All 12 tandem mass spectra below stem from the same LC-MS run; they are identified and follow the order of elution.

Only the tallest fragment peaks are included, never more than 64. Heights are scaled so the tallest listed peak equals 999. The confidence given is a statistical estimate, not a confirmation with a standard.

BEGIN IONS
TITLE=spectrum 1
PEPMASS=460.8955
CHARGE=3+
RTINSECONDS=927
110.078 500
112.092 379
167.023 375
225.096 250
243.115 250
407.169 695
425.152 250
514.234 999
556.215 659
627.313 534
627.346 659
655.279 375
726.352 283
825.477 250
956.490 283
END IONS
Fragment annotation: 514.23 [y4], 627.31 [y5], 956.49 [y8], 556.22 [b5], 655.28 [b6], 407.17 [b4-H2O], 225.10 [int(SH)]
Match: HEGTMVVISHDR
Estimated confidence: 0.90

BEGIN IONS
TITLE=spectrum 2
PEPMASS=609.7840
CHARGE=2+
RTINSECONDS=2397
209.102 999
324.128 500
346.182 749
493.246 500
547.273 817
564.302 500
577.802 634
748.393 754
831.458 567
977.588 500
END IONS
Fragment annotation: 346.18 [y3], 493.25 [y4], 209.10 [b2], 324.13 [b3], 547.27 [y5-NH3]
Match: HADM[+15.9949]AIAFGNR
Estimated confidence: 0.90

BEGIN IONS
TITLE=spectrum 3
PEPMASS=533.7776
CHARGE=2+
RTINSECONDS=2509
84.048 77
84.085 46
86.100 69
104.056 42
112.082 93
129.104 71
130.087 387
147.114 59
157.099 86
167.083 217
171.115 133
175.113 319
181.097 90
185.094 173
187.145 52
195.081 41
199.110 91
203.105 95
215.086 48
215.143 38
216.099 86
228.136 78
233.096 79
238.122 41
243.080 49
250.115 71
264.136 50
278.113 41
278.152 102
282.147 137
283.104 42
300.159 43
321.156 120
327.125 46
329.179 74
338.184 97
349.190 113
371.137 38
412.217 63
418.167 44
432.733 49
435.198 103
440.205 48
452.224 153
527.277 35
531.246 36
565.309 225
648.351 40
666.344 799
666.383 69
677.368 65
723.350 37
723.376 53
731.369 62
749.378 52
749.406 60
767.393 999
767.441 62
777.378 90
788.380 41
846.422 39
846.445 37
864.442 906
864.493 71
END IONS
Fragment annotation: 338.18 [y2], 452.22 [y3], 565.31 [y4], 666.34 [y5], 767.39 [y6], 864.44 [y7], 432.73 [y7++], 203.11 [b2], 300.16 [b3], 321.16 [y2-NH3], 435.20 [y3-NH3], 648.35 [y5-H2O], 749.41 [y6-H2O], 846.45 [y7-H2O], 185.09 [b2-H2O], 282.15 [b3-H2O], 228.14 [int(LN)], 278.11 [int(NY)], 329.18 [int(TLN)]
Match: TTPTTLNYR
Estimated confidence: 0.99

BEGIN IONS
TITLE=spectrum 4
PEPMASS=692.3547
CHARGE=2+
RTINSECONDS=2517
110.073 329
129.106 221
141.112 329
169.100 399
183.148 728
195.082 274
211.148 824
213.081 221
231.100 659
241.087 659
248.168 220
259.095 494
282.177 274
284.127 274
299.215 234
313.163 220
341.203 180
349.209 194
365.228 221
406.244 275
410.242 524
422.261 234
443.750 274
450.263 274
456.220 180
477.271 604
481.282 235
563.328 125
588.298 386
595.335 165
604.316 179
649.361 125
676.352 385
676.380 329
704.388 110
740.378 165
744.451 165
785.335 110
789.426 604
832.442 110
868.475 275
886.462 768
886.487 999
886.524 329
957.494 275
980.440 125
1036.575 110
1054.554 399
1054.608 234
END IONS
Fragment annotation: 349.21 [y3], 477.27 [y5], 676.35 [y7], 886.49 [y9], 443.75 [y9++], 1054.61 [y11], 563.33 [y12++], 259.10 [b2], 588.30 [y6-NH3], 868.48 [y9-H2O], 1036.58 [y11-H2O], 241.09 [b2-H2O], 231.10 [a2], 410.24 [int(PLAQ)], 481.28 [int(PLAQA)]
Match: EEAPAPLAQAGTTK
Estimated confidence: 0.90

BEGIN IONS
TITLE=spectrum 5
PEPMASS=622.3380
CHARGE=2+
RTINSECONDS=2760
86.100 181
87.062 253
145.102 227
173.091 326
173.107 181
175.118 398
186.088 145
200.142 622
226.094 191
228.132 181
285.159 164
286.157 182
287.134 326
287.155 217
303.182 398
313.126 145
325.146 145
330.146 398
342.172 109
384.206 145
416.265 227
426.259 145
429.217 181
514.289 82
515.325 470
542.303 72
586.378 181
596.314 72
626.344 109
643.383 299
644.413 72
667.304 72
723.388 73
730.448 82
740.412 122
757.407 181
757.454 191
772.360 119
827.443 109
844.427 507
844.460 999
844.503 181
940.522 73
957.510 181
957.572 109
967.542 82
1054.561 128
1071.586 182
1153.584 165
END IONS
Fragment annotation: 175.12 [y1], 303.18 [y2], 416.27 [y3], 515.33 [y4], 643.38 [y5], 844.46 [y7], 1071.59 [y9], 173.09 [b2], 287.13 [b3], 740.41 [y6-NH3], 827.44 [y7-NH3], 940.52 [y8-NH3], 1054.56 [y9-NH3]
Match: TANISNQVIQR
Estimated confidence: 0.99

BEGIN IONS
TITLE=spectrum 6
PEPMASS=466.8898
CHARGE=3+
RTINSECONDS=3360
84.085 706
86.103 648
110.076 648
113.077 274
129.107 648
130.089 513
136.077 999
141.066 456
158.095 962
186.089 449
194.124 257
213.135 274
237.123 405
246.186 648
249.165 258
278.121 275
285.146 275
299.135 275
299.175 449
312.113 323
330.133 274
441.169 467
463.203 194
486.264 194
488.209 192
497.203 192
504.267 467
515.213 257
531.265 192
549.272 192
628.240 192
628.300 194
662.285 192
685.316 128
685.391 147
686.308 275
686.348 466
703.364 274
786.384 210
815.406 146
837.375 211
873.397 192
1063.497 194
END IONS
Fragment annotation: 246.19 [y2], 504.27 [y4], 703.36 [y6], 186.09 [b2], 299.18 [b3], 549.27 [b5], 130.09 [y1-NH3], 486.26 [y4-H2O], 686.35 [y6-NH3], 531.27 [b5-H2O], 158.10 [a2], 330.13 [int(AEE)], 136.08 [imm(Y)]
Match: NALYSM[+15.9949]QAEEVK
Estimated confidence: 0.90

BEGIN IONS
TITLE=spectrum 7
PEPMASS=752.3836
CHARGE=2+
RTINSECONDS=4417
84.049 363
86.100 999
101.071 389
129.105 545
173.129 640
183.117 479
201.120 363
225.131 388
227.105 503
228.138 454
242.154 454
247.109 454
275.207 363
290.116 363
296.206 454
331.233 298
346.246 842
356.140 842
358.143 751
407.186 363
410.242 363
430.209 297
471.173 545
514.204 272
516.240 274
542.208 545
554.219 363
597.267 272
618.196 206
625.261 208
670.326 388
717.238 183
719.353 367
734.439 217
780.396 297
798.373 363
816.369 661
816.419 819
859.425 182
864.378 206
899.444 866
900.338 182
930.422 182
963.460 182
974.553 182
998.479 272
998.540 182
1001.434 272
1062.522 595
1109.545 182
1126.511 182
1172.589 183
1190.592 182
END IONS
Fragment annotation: 275.21 [y2], 346.25 [y3], 719.35 [y6], 816.42 [y7], 963.46 [y8], 1062.52 [y9], 1190.59 [y10], 201.12 [b2], 1172.59 [y10-H2O], 183.12 [b2-H2O], 670.33 [b12-H2O++], 173.13 [a2], 471.17 [int(PEED)], 101.07 [imm(Q)]
Match: LSIQVM[+15.9949]PEEDAKK
Estimated confidence: 0.99

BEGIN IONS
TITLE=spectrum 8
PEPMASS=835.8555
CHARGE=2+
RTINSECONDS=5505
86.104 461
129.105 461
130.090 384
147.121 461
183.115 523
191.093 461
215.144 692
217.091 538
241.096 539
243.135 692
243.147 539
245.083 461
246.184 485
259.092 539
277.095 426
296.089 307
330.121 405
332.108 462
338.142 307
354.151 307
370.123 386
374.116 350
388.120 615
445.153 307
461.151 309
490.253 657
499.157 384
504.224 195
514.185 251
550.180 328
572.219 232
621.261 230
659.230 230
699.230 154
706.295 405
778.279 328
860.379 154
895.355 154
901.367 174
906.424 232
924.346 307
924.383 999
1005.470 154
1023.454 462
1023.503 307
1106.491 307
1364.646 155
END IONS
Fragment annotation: 246.18 [y2], 490.25 [y4], 924.38 [y8], 1023.45 [y9], 243.14 [b2], 1005.47 [y9-H2O], 706.30 [y12-NH3++], 332.11 [int(SED)], 461.15 [int(SEDE)]
Match: LEEEM[+15.9949]VSMSEDEVK
Estimated confidence: 0.85

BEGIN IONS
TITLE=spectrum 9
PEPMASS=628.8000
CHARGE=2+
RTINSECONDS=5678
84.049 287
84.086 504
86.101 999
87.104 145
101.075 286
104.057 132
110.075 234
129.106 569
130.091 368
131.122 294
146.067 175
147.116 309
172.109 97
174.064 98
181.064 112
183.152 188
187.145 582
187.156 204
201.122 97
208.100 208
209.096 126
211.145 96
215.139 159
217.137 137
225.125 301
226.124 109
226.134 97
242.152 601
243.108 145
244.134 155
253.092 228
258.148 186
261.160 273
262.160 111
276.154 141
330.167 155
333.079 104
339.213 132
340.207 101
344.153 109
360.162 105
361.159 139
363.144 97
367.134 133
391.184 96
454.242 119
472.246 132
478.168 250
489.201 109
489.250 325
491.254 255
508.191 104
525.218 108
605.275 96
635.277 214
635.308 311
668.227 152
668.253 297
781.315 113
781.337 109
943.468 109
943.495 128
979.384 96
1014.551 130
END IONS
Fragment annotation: 147.12 [y1], 668.25 [b5], 781.34 [b6], 979.38 [b8-H2O]
Match: [+42.0106]-MQNHDLESIK
Estimated confidence: 0.90

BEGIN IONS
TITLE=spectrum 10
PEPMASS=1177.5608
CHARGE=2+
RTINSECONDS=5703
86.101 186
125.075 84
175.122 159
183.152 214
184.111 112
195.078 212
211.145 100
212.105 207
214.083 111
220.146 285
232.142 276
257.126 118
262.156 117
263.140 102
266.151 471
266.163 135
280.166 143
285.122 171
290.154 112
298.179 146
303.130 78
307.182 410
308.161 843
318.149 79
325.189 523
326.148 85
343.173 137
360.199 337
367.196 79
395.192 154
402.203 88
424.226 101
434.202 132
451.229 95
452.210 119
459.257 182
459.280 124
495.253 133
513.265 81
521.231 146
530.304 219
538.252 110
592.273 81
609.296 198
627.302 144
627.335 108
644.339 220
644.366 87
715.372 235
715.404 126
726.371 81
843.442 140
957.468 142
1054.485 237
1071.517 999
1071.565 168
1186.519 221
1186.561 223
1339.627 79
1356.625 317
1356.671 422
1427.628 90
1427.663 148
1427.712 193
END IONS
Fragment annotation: 175.12 [y1], 232.14 [y2], 360.20 [y3], 530.30 [y5], 644.34 [y6], 715.37 [y7], 843.44 [y8], 957.47 [y9], 1071.52 [y10], 1186.56 [y11], 1356.67 [y13], 1427.71 [y14], 212.11 [b2], 325.19 [b3], 627.30 [b7], 726.37 [b8], 343.17 [y3-NH3], 1054.49 [y10-NH3], 1339.63 [y13-NH3], 195.08 [b2-NH3], 307.18 [b3-H2O], 308.16 [b3-NH3], 395.19 [b4-NH3], 451.23 [b5-H2O], 452.21 [b5-NH3], 538.25 [b6-H2O], 609.30 [b7-H2O], 184.11 [a2], 211.15 [int(PI)], 257.13 [int(ANA)], 280.17 [int(PIS-H2O)], 298.18 [int(PIS)], 303.13 [int(SGSA)], 513.27 [int(PISGSA)]
Match: NPISGSAVNSAGIDNNQANAVQGR
Estimated confidence: 0.99

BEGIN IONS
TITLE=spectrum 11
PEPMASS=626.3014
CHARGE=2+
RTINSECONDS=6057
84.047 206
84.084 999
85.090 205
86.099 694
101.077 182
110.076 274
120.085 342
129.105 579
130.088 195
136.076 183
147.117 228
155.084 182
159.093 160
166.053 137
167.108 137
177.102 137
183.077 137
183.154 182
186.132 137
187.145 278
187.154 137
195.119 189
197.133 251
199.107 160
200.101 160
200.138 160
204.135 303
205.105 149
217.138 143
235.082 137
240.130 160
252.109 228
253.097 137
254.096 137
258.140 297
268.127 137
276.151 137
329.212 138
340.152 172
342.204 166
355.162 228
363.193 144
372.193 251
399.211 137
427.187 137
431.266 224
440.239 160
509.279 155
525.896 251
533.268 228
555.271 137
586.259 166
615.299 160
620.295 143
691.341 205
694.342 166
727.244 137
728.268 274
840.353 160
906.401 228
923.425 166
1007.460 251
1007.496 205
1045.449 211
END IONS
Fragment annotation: 276.15 [y2], 533.27 [y4], 620.30 [y5], 691.34 [y6], 1007.50 [y9], 130.09 [y1-NH3], 258.14 [y2-H2O], 159.09 [imm(W)]
Match: FPTSQASAWEK
Estimated confidence: 0.90

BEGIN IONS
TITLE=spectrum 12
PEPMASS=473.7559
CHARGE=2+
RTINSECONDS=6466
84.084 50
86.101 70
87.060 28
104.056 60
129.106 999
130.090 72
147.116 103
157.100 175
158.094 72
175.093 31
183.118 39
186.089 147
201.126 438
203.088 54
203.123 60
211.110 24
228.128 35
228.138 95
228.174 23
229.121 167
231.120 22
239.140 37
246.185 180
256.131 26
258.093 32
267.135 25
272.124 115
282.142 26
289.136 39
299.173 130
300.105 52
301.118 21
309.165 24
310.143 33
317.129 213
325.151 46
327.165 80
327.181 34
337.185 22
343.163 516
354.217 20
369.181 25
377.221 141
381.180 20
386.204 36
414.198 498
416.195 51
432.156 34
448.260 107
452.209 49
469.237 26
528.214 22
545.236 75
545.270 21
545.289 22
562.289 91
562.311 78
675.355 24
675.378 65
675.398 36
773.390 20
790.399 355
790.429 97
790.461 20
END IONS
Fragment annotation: 246.19 [y2], 377.22 [y3], 448.26 [y4], 562.31 [y5], 675.38 [y6], 790.40 [y7], 157.10 [b2], 272.12 [b3], 545.27 [y5-NH3], 773.39 [y7-NH3]
Match: GVDINAMVK
Estimated confidence: 0.99

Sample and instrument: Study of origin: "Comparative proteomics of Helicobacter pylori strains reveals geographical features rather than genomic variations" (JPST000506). The study profiles the whole proteomes of 7 Helicobacter pylori strains by LC-MS/MS. It searches the data against a non-redundant tryptic peptide database built from 52 sequenced H. pylori genomes, so that strains without a sequenced genome can also be analysed. Strains are clustered by proteome profile and compared with genome-based clustering, and phosphorylation sites are identified. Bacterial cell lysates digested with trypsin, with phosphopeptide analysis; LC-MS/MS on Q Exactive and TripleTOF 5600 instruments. The sample: organism: Helicobacter pylori. Protein digestion was performed with trypsin.